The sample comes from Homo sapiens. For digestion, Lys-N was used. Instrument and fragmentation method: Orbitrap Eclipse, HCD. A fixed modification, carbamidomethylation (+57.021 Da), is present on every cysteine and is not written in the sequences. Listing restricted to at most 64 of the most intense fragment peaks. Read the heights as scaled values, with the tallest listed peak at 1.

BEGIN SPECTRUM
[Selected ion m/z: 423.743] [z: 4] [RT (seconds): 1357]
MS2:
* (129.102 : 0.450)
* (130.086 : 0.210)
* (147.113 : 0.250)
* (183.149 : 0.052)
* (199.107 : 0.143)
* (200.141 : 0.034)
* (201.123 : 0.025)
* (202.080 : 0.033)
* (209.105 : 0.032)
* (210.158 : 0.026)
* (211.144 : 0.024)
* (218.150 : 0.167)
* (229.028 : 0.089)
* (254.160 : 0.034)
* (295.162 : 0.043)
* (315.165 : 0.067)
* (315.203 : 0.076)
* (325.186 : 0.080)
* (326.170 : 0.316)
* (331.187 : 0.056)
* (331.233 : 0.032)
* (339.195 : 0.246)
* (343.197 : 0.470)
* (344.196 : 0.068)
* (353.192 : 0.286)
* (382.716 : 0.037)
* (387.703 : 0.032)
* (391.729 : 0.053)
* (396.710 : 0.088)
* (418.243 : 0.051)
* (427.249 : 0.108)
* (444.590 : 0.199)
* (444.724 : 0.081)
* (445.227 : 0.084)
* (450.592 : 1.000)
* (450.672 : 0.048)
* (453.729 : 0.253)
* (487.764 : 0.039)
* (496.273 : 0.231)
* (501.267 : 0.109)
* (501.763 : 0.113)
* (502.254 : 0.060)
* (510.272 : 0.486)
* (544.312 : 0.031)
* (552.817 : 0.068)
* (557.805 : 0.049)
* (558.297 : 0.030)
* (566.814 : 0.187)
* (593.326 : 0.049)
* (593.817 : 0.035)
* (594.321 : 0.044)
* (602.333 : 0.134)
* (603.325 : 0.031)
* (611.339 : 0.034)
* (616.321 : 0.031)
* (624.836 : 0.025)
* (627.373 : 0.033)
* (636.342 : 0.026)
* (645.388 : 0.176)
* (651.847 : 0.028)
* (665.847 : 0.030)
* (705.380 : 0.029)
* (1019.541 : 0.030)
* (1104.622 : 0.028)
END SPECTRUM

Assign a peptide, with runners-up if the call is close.
1) KVDPRKDAHSNLLAK | firm

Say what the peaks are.
129.102 (y(1)-H2O); 130.086 (y(1)-NH3); 147.113 (y(1)); 201.123 (y(2)-NH3); 202.080 (SN internal); 209.105 (AH internal); 210.158 (b(2)-H2O); 211.144 (b(2)-NH3); 218.150 (y(2)); 254.160 (PR internal); 315.165 (KDA internal); 315.203 (a(3)); 325.186 (b(3)-H2O); 326.170 (b(3)-NH3); 331.233 (y(3)); 343.197 (b(3)); 391.729 (y(7)^2+); 418.243 (y(11)^3+); 427.249 (y(8)^2+); 450.592 (y(12)^3+); 645.388 (y(6)); 705.380 (PRKDAH internal)

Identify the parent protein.
Protein NipSnap homolog 2 (NIPSNAP2, O75323), residues 53 to 67.